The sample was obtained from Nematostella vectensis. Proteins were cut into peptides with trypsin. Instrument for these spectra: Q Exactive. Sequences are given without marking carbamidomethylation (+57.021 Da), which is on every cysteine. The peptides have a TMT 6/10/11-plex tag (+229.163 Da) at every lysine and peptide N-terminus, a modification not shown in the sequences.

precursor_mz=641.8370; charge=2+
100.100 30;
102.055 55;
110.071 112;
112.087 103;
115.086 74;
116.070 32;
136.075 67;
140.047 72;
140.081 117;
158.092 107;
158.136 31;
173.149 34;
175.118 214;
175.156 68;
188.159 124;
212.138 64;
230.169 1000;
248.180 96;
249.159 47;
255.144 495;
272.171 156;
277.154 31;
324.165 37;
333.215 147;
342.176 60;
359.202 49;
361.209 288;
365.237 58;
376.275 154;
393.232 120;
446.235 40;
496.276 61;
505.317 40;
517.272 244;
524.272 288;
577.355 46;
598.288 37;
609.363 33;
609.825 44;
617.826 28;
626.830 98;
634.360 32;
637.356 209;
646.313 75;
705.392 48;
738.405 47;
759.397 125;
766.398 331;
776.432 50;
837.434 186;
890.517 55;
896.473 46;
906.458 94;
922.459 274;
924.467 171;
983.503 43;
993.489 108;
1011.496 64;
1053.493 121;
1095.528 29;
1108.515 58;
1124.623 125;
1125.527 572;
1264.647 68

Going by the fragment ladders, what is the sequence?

The neutral mass is 1281.659 Da for the 2+ precursor at m/z 641.8370.

y ions read from the C-terminal end; the starting point is water plus a proton (19.018):
y1 175.118: +156.100 = R
y2 272.171: +97.053 = P
y3 359.202: +87.031 = S
y4 446.235: +87.033 = S
y5 517.272: +71.037 = A
y6 646.313: +129.041 = E
y7 759.397: +113.084 = L/I
y8 922.459: +163.062 = Y
MH+ minus the last y ion: 360.21 = M with the terminal +229.16

From a start of one proton (1.007), the b ions read from the N-terminal end:
b1 361.209: +360.202 = M with the terminal +229.16
b2 524.272: +163.063 = Y
b3 637.356: +113.084 = L/I
b4 766.398: +129.042 = E
b5 837.434: +71.036 = A
b6 924.467: +87.033 = S
b7 1011.496: +87.029 = S
From the last b ion to the whole peptide (MH+ - H2O): 253.16 = a gap, perhaps P + R

Matched peptide: MYIEASSPR. Calculated mass: 1281.659 Da. The mass differences alone cannot distinguish L from I.

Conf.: confident
Annotation: 102.06: E immonium, 112.09: R-NH3 immonium, 136.08: Y immonium, 158.09: y1-NH3, 175.12: y1, 230.17: cleaved tag, 249.16: internal YI-CO, 255.14: y2-NH3, 272.17: y2, 277.15: internal YI, 333.22: a1, 342.18: y3-NH3, 359.20: y3, 361.21: b1, 446.24: y4, 496.28: a2, 517.27: y5, 524.27: b2, 609.36: a3, 637.36: b3, 646.31: y6, 738.41: a4, 759.40: y7, 766.40: b4, 837.43: b5, 896.47: a6, 906.46: b6-H2O, 922.46: y8, 924.47: b6, 983.50: a7, 993.49: b7-H2O, 1011.50: b7